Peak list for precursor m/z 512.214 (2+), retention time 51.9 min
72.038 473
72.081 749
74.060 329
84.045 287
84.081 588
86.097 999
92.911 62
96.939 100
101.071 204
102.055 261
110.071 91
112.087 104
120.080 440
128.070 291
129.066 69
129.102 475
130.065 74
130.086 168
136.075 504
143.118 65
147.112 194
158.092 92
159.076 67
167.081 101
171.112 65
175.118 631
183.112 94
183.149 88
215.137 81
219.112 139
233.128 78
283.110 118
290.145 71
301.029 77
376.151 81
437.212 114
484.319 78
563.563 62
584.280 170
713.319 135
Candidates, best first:
  M[Oxidation]YEFFDR | 0.99
Calculated mass: 1022.4168 Da | Matched intensity: 34% | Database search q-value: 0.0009 | Protein: Large ribosomal subunit protein uL5 (rplE, A0A0K2G9J7) | Protein positions: 132-138 | Protein's organism: Nitrospira moscoviensis | Measured neutral mass: 1022.413 Da | Residues the ladder does not order: M1-Y2
What each peak is: 84.045 immonium E-H2O | 102.055 immonium E | 112.087 immonium R-NH3 | 120.080 immonium F | 136.075 immonium Y | 158.092 y1-NH3 | 175.118 y1 | 283.110 a2 | 290.145 y2 | 376.151 b3-CH4SO | 437.212 y3 | 584.280 y4 | 713.319 y5

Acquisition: This one is from Nitrospira moscoviensis. Proteolysis was carried out with trypsin. Instrument for these spectra: Q Exactive.